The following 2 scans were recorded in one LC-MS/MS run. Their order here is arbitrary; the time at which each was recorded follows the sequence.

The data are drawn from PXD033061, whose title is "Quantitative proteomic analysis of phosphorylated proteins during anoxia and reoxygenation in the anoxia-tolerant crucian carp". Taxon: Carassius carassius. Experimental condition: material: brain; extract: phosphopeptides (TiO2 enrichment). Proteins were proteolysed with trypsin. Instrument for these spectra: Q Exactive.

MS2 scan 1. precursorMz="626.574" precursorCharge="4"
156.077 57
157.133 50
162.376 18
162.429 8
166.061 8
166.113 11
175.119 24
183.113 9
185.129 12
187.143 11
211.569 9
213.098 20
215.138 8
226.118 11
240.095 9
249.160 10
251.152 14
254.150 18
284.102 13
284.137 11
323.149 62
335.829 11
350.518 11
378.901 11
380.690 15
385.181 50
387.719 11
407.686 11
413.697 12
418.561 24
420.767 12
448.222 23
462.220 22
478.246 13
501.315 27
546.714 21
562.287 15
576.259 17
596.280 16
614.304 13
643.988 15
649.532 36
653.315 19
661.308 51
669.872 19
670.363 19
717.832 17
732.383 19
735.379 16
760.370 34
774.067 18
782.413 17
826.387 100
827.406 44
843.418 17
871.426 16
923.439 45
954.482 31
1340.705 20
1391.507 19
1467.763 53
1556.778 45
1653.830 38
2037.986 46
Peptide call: ALSDHHVYLEGTLLKPNMVTAGH (very high)
Annotation: {"y1+": 156.077, "a2+": 157.133, "b2+": 185.129, "int(TL-CO)": 187.143, "y2+": 213.098, "int(TL)": 215.138, "b3-H2O+": 254.150, "y3+": 284.137, "b7++": 380.690, "y4+": 385.181, "y8++": 413.697, "b8++": 462.220, "b12-H2O++": 653.315, "b6+": 661.308, "y13++": 669.872, "a7+": 732.383, "b7+": 760.370, "y15-NH3++": 782.413, "y8+": 826.387, "b8+": 923.439, "y9+": 954.482, "y14+": 1467.763}
RT (min): 79.0

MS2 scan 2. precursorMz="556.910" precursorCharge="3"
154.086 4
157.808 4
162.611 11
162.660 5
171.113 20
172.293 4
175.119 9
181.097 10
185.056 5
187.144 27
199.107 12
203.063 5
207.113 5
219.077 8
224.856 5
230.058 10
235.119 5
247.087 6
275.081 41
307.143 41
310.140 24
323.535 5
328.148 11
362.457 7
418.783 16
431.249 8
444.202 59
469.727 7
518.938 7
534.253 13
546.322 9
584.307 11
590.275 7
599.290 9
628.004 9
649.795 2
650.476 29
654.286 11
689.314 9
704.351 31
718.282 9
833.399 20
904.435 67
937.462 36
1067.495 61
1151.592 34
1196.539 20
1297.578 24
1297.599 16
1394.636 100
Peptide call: NC(+57.02)PTEYAEFLHC(+57.02)K (very high)
Annotation: {"int(PT-CO)": 171.113, "int(PT-H2O)": 181.097, "int(PT)": 199.107, "a2+": 247.087, "b2+": 275.081, "y2+": 307.143, "int(PTE-H2O)": 310.140, "int(PTE)": 328.148, "y3+": 444.202, "y8++": 534.253, "y11-NH3++": 689.314, "y5+": 704.351, "y6+": 833.399, "y7+": 904.435, "y8+": 1067.495, "y9+": 1196.539, "y10+": 1297.578, "y11+": 1394.636}
RT (min): 64.4